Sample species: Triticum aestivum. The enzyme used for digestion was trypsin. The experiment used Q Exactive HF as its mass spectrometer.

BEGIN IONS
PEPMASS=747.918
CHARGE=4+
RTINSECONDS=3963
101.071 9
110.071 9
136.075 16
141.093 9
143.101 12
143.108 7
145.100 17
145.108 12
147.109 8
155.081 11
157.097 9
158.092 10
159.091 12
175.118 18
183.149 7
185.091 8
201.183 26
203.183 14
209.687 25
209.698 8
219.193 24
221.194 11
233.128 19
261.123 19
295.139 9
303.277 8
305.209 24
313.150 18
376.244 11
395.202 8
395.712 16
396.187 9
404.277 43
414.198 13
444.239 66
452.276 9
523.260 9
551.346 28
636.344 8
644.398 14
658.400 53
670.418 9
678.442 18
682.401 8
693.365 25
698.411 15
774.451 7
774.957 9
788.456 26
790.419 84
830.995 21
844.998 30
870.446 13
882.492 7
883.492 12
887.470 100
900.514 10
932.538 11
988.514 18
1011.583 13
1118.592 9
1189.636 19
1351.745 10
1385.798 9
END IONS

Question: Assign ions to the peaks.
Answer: 175.118 = y1 +R, 395.202 = y3 +GY, 523.260 = y4 +Q, 636.344 = y5 +L, 693.365 = y6 +G, 790.419 = y7 +P, 395.712 = y7^2+, 887.470 = y8 +P, 444.239 = y8^2+, 988.514 = y9 +T, 404.277 = b1 +[iTRAQ8plex]-V, 551.346 = b2 +F, 698.411 = b3 +F, 883.492 = b5 +AN, 658.400 = b6^2+ +K[iTRAQ8plex], 788.456 = b8^2+ +PY, 844.998 = b9^2+ +L, 158.092 = y1-17, 870.446 = y8-17, 670.418 = a3, 155.081 = internal-PG, 157.097 = internal-PS-28, 185.091 = internal-PS, 233.128 = internal-PY-28, 261.123 = internal-PY, 295.139 = internal-PSQ-18, 313.150 = internal-PSQ, 414.198 = internal-PSQT, 644.398 = internal-NK[iTRAQ8plex]P, 101.071 = Imm-Q, 136.075 = Imm-Y, 305.209 = cleaved tag

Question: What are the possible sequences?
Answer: [iTRAQ8plex]-VFFANK[iTRAQ8plex]PYLPSQTPPGLQGYR
Estimated confidence: firm